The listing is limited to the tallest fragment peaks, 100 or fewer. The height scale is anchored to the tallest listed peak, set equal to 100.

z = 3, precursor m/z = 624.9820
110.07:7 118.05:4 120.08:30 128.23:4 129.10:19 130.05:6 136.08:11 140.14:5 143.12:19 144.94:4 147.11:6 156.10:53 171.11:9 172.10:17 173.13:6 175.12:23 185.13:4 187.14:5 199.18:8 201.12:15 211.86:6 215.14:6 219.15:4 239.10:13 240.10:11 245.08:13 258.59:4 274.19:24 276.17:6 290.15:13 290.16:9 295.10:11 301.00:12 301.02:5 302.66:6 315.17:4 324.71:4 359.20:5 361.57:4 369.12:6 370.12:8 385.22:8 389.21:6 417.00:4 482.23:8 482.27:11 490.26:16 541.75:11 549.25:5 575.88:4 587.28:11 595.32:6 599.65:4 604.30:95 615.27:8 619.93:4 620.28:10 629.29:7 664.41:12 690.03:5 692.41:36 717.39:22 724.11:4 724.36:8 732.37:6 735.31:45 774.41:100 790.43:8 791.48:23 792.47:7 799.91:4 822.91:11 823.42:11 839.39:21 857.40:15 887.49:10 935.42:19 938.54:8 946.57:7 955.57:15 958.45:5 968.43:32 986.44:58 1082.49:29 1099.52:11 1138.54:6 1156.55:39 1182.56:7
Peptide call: EVDRLEDELGINK[Lactyl]DR
Confidence: fairly high, 90%
Also possible: none in contention
Chemical formula: C77H129N23O31 | Calculated monoisotopic mass: 1871.9225 Da | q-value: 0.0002 | Protein: Tropomyosin-1 (LOC113209557, A0A6J1SWT5) | Neutral mass: 1871.924 Da | Residues whose order the peaks leave open: E1-V2, D3-D7
Fragment annotation: 175.12 is y1 +R | 290.15 is y2 +D | 490.26 is y3 +K[Lactyl] | 604.30 is y4 +N | 302.66 is y4++ | 717.39 is y5 +I | 774.41 is y6 +G | 887.49 is y7 +L | 822.91 is y13++ | 857.40 is b7 | 986.44 is b8 +E | 1099.52 is b9 +L | 1156.55 is b10 +G | 587.28 is y4-NH3 | 482.23 is b4-H2O | 595.32 is b5-H2O | 724.36 is b6-H2O | 839.39 is b7-H2O | 968.43 is b8-H2O | 541.75 is b9-NH3++ | 1138.54 is b10-H2O | 201.12 is a2 | 958.45 is a8 | 143.12 is LG-CO internal | 171.11 is LG internal | 245.08 is ED internal | 315.17 is NK[Lactyl] internal | 385.22 is DRL internal

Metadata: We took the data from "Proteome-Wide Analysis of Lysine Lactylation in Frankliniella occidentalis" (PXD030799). Material from Frankliniella sp. BIOUG14947-G11 was analysed. Conditions of this sample: material: whole insect; extract: anti-lactyllysine immunoaffinity enrichment. Proteolysis: trypsin. Tandem mass spectra were obtained on Q Exactive HF by means of HCD fragmentation.